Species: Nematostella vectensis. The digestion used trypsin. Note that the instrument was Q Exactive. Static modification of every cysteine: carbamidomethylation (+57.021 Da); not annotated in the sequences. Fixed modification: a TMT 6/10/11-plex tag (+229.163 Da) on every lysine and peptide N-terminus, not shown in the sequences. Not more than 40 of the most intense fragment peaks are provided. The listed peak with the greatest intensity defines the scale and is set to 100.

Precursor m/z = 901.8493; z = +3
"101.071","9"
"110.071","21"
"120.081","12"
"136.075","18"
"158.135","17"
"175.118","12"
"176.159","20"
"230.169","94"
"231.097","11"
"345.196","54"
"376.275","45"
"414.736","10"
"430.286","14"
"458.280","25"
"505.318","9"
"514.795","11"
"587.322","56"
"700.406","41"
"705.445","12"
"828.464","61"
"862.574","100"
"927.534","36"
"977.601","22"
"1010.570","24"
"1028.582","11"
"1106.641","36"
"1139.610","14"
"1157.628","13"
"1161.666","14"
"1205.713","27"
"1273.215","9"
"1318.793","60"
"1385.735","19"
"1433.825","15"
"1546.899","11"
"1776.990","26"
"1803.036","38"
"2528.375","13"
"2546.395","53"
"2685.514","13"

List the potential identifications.
DIELQVTEIDLVEDKEK
Certainty: 99%

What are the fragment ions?
101.071 = Imm-Q, 230.169 = tag ion, 231.097 = int. TE, 345.196 = b1, 376.275 = y1, 430.286 = a2, 458.280 = b2, 505.318 = y2, 587.322 = b3, 700.406 = b4, 828.464 = b5, 862.574 = y3, 927.534 = b6, 977.601 = y4, 1010.570 = b7-H2O, 1028.582 = b7, 1106.641 = y5, 1139.610 = b8-H2O, 1157.628 = b8, 1205.713 = y6, 1318.793 = y7, 1385.735 = b10, 1433.825 = y8, 1546.899 = y9, 1776.990 = y11

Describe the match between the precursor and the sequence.
The m/z calculates to 901.8472, so the error is +2.3 ppm.